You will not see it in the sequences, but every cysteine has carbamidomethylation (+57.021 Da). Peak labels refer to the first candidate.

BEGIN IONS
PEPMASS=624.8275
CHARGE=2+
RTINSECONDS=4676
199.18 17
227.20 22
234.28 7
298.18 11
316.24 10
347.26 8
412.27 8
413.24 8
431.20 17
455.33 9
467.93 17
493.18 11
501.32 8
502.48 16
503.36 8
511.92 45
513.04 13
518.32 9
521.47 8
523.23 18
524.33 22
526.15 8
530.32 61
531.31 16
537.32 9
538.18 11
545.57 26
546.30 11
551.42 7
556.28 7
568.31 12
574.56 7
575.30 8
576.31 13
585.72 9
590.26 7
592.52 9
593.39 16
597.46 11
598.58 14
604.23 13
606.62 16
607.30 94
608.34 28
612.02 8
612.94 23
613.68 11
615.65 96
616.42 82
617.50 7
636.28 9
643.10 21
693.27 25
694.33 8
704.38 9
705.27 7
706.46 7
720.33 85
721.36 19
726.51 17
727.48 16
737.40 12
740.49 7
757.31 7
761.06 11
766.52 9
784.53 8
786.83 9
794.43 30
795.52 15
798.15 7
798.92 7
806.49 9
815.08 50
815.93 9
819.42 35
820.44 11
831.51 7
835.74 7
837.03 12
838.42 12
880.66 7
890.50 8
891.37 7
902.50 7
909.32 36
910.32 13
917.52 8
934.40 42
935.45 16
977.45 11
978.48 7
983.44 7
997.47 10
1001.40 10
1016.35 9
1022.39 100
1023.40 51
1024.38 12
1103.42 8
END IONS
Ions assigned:
ion	m/z
y4	523.23
y5 +L	636.28
y6 +G	693.27
y6^2	347.26
y7 +T	794.43
y8 +D	909.32
y9 +I	1022.39
y9^2	511.92
y10^2 +I	568.31
b2 +II	227.20
b4 +ID	455.33
b5 +T	556.28
b7 +GL	726.51
b9 +DC	1001.40
b9-18	983.44
a2	199.18
precursor-18^2	615.65
y6 iso1	694.33
y7 iso1	795.52
y8 iso1	910.32
y9 iso1	1023.40
ID: IIIDTGLDCTK
Assignment confidence: secure
Modified residues: only the fixed ones; Theoretical neutral mass: 1247.6431 Da; Precursor error: -2.2 ppm; Share of listed intensity explained: 31%; Bonds covered: 8 of 10; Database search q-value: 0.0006; Protein's organism: Magallana gigas; Precursor neutral mass: 1247.640 Da

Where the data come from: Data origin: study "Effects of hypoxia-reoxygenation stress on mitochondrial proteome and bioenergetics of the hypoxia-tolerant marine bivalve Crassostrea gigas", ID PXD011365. Species of origin: Magallana gigas. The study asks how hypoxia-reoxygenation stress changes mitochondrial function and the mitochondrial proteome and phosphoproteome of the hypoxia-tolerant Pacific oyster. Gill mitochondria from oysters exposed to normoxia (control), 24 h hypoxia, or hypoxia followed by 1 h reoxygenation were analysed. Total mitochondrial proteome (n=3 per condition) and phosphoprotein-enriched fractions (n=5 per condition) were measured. Proteolytic enzyme: trypsin. Fragmentation: CID. Fragment tolerance: 0.5 m/z.